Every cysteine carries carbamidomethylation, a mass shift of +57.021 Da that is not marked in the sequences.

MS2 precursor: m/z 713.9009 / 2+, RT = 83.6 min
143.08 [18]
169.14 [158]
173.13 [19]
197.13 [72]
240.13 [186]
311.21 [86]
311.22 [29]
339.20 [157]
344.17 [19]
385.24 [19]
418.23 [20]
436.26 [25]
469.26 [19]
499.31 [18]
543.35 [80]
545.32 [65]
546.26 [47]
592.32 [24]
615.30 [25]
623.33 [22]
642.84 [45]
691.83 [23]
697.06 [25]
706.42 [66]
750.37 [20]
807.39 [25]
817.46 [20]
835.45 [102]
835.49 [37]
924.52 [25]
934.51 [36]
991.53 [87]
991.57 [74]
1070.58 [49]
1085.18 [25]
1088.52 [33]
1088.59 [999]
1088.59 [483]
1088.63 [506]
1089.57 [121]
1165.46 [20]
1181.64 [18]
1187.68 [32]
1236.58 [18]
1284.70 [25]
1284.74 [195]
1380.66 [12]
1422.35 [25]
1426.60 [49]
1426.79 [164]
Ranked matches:
#1 AAPVPGVEYPLSVK (confidence 0.99)
Modified residues: none; Elemental formula: C67H107N15O19; Calculated monoisotopic mass: 1425.7868 Da; Precursor mass error: +0.3 ppm; Share of listed intensity explained: 37%; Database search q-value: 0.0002; Source protein: Density-regulated protein (D915_002473, A0A4E0RG33); Position in protein: 11-24; Protein's organism: Fasciola hepatica
Labelled peaks: b3 at 240.13, a4 at 311.21, b4 at 339.20, y7++ at 418.23, y5 at 543.35, internal PGVEY at 546.26, y6 at 706.42, y7-H2O at 817.46, y7 at 835.45, y8 at 934.51, y9 at 991.53, y10-H2O at 1070.58, y10 at 1088.59, y11 at 1187.68, y12 at 1284.70, p at 1426.79

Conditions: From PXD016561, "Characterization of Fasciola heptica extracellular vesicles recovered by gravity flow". The biological material was derived from Fasciola hepatica. Sample details: material: extracellular vesicles from excretory-secretory products; time: adult stage, 5 h culture; extract: gravity flow dialysis isolation. Peptides were produced with trypsin as the protease.